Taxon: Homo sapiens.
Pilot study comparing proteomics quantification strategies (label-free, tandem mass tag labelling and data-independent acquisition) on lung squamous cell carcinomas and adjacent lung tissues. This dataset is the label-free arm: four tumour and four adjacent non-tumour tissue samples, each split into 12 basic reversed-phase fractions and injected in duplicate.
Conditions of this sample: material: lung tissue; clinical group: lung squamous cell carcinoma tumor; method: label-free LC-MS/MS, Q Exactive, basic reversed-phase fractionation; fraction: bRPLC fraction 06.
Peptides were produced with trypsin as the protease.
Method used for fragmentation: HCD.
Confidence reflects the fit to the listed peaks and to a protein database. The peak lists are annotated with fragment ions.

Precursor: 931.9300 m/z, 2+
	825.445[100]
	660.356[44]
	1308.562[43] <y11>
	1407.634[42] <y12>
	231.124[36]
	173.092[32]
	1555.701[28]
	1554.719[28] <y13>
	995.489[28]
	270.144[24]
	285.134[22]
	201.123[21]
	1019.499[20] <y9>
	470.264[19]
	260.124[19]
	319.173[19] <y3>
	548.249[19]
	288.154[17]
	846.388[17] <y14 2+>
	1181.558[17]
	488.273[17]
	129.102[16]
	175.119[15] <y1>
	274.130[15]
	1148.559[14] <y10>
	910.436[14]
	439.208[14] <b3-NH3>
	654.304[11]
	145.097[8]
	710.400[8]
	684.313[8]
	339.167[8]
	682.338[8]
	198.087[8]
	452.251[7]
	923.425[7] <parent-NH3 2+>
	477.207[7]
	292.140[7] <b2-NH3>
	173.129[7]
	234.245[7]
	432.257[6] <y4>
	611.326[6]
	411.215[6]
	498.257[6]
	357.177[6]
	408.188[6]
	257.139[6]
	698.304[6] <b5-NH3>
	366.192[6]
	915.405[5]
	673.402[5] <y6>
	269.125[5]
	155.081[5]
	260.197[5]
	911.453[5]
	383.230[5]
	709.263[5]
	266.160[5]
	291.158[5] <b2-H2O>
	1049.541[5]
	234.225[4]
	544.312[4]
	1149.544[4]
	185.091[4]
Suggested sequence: (+43.01)-KHFVC(+57.02)EGC(+57.02)EQLLSGR
Confidence in the match: probable, 90%
Competing matches: none found
Calculated mass: 1861.8563 Da
Precursor mass error: -5.8 ppm
Bonds covered: 10 of 14
Protein: LIM and cysteine-rich domains protein 1 (LMCD1, Q9NZU5)
Residues: 331-345
Precursor neutral mass: 1861.845 Da